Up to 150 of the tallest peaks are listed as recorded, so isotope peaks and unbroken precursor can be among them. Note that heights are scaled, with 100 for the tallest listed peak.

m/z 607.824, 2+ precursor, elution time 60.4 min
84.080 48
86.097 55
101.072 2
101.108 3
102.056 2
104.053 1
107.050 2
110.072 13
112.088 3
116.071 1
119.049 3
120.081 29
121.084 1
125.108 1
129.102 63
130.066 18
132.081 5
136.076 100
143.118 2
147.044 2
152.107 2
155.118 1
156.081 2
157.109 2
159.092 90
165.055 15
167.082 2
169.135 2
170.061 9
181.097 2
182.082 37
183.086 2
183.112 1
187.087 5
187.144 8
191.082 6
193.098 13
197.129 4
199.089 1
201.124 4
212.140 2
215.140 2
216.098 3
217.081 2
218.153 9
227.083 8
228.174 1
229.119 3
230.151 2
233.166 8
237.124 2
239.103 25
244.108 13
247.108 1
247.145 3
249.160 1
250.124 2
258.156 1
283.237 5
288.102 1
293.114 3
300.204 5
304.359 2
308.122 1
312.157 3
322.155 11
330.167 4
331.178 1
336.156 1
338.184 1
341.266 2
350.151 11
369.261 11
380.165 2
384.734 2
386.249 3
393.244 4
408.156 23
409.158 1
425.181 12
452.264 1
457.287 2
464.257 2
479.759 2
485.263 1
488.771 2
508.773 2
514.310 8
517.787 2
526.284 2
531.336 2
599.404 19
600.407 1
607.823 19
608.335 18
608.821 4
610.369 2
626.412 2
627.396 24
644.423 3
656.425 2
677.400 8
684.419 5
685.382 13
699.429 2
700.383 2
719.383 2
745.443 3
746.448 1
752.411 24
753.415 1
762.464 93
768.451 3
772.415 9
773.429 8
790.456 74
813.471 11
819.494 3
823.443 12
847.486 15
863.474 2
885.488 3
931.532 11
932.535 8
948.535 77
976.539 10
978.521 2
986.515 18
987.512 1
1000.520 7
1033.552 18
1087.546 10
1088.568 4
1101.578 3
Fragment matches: Y immonium (136.076), a7 (762.464), W immonium (159.092), a8 (948.535), b7 (790.456), L/I immonium (86.097), K-NH3 immonium (84.080), y1 (182.082), y2 (239.103), b6 (627.396), precursor++ (607.823), b9 (1033.552), y3 (425.181), b8 (976.539), b5 (514.310), b7-NH3 (773.429), b3 (386.249), K immonium (101.108), R-NH3 immonium (112.088), b4 (457.287), b8++ (488.771), y1 M+1 (183.086), b6-NH3 (610.369), b8-H2O++ (479.759), b9-NH3++ (508.773), b2 (258.156)
Candidates:
- RTKAGLYWGY, probability 0.99
PTMs: none
Elemental formula: C58H83N15O14
Calculated monoisotopic mass: 1213.6244 Da
Bond coverage: 8 of 9
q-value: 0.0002
Source protein: 28S rRNA (uridine-N(3))-methyltransferase (SPOUT1, Q5T280)
Measured neutral mass: 1213.633 Da
Stretches of unproven order: R1-T2
Likely interfering peptide: LTDLSPHLRY/2 at m/z 607.83, with b2 (215.140), b3 (330.167), y2 (338.184), y5 (685.382), y6 (772.415), y7 (885.488), y8 (1000.520)

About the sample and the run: Origin (species): Homo sapiens. Sample conditions: extract: MHC class I immunoprecipitated peptides. Proteolytic digestion was not part of the sample preparation. The mass spectrometer used for acquisition was orbitrap.